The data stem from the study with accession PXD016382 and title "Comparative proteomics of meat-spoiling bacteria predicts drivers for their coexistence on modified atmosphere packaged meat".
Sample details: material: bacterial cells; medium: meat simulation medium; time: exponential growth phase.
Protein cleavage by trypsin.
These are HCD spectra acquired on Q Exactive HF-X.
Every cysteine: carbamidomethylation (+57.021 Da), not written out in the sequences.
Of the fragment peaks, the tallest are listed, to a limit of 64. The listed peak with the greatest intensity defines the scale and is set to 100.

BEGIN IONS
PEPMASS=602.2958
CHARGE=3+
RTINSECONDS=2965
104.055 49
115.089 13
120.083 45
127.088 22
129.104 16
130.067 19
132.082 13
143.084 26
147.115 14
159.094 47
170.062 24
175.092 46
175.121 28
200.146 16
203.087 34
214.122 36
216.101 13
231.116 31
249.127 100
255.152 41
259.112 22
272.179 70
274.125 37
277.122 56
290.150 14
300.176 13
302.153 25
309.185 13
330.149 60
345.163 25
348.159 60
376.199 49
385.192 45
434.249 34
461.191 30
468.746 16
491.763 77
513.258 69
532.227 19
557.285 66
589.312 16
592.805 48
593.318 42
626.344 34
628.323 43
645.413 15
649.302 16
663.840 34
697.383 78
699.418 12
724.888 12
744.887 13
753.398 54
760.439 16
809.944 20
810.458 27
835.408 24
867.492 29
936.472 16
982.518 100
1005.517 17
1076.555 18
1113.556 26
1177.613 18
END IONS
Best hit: EFAMAAAMN[Deamidated]GIALHGGSR (99%)
Mods: deamidation on N9; Intensity explained: 65%; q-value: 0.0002; Source protein: Transketolase (tkt, A0AAW9JZU0); Protein positions: 410-427; Species: Carnobacterium maltaromaticum; Residues the ladder does not order: E1-F2, G10-I11, G15-S17
Annotated peaks:
  175.121 y1
  376.199 y4
  513.258 y5
  626.344 y6
  697.383 y7
  867.492 y9
  434.249 y9²⁺
  982.518 y10
  491.763 y10²⁺
  1113.556 y11
  557.285 y11²⁺
  592.805 y12²⁺
  628.323 y13²⁺
  663.840 y14²⁺
  277.122 b2
  348.159 b3
  302.153 y3-NH3
  259.112 b2-H2O
  330.149 b3-H2O
  461.191 b4-H2O
  532.227 b5-H2O
  249.127 a2
  115.089 internal AA-CO
  143.084 internal AA
  175.092 internal AM-CO
  203.087 internal AM
  214.122 internal AAA
  274.125 internal AMA
  345.163 internal AMAA
  104.055 imm(M)
  120.083 imm(F)